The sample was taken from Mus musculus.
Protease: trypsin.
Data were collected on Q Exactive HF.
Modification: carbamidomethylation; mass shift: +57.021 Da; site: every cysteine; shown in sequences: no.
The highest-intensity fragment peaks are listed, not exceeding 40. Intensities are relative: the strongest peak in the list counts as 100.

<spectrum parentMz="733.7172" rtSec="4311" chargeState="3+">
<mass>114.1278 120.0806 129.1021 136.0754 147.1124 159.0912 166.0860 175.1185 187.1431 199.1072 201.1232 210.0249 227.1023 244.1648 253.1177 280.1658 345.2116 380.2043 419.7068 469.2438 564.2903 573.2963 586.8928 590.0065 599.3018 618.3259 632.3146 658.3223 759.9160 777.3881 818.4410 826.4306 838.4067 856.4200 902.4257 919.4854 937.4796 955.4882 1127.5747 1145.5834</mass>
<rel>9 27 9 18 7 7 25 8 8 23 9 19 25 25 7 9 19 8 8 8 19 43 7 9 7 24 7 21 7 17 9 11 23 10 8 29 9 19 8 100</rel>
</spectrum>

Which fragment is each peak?
147.1124 → y1
244.1648 → y2
345.2116 → y3
618.3259 → y6
818.4410 → y8
919.4854 → y9
1145.5834 → y11
573.2963 → y11++
658.3223 → b6
856.4200 → b8
955.4882 → b9
129.1021 → y1-H2O
1127.5747 → y11-H2O
564.2903 → y11-H2O++
838.4067 → b8-H2O
937.4796 → b9-H2O
187.1431 → a2
199.1072 → PT internal
201.1232 → TV internal
227.1023 → PE internal
599.3018 → PETTVA internal

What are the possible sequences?
LTQSPMPTVVPETTVAMATPK (0.99)

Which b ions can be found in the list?
b6, b8 and b9.

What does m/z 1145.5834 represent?
Peak m/z 1145.5834 -> y11: the last 11 residues (PETTVAMATPK), charge 1+.

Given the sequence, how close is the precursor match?
The calculated m/z equals 733.7182; accordingly, the error equals -1.3 ppm.

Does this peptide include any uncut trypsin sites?
No site was missed.